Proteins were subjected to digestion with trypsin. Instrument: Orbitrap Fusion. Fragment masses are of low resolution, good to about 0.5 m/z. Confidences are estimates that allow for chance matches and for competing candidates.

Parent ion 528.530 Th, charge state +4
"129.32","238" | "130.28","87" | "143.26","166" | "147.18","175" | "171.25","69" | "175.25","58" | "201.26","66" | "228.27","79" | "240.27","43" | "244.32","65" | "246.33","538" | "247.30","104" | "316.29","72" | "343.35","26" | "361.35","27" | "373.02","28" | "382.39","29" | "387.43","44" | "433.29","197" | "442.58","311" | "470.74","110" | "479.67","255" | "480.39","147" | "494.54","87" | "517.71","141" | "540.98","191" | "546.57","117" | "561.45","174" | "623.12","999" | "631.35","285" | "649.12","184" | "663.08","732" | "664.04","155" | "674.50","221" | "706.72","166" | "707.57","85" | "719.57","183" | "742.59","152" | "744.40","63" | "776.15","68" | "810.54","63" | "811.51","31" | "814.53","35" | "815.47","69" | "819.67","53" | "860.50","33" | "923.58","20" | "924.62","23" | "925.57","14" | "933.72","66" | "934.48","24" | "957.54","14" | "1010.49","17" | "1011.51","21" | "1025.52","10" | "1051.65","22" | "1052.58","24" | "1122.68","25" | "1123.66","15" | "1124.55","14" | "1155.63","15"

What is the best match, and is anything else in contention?
RETEDIAKEDHLLSIDVK, 99%

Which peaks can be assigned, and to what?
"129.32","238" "a1 or y1-H2O" | "130.28","87" "none" | "143.26","166" "none" | "147.18","175" "y1" | "171.25","69" "none" | "175.25","58" "none" | "201.26","66" "none" | "228.27","79" "y2-H2O" | "240.27","43" "none" | "244.32","65" "none" | "246.33","538" "y2" | "247.30","104" "none" | "316.29","72" "b5 2+" | "343.35","26" "y3-H2O" | "361.35","27" "y3" | "373.02","28" "none" | "382.39","29" "none" | "387.43","44" "none" | "433.29","197" "y11 3+" | "442.58","311" "b11 3+" | "470.74","110" "none" | "479.67","255" "none" | "480.39","147" "none" | "494.54","87" "y13 3+" | "517.71","141" "b13 3+" | "540.98","191" "none" | "546.57","117" "none" | "561.45","174" "y5" | "623.12","999" "b16 3+" | "631.35","285" "b5" | "649.12","184" "y11 2+" | "663.08","732" "b11 2+" | "664.04","155" "none" | "674.50","221" "y6" | "706.72","166" "none" | "707.57","85" "none" | "719.57","183" "b12 2+" | "742.59","152" "none" | "744.40","63" "b6" | "776.15","68" "b13 2+" | "810.54","63" "b14-H2O 2+" | "811.51","31" "none" | "814.53","35" "none" | "815.47","69" "b7" | "819.67","53" "b14 2+" | "860.50","33" "none" | "923.58","20" "none" | "924.62","23" "y8" | "925.57","14" "none" | "933.72","66" "b16 2+" | "934.48","24" "none" | "957.54","14" "none" | "1010.49","17" "none" | "1011.51","21" "none" | "1025.52","10" "none" | "1051.65","22" "none" | "1052.58","24" "none" | "1122.68","25" "none" | "1123.66","15" "none" | "1124.55","14" "none" | "1155.63","15" "none"

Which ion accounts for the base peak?
m/z 623.12 is assigned as b16 3+, that is, the first 16 residues (RETEDIAKEDHLLSID), charge 3+.

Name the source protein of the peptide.
Protein REDUCED CHLOROPLAST COVERAGE 1 (REC1, F4HS99), residues 199 to 216 (shared; other genes: 3).

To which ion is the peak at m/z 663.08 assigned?
The ion at m/z 663.08 is b11 2+, corresponding to the first 11 residues (RETEDIAKEDH), charge 2+.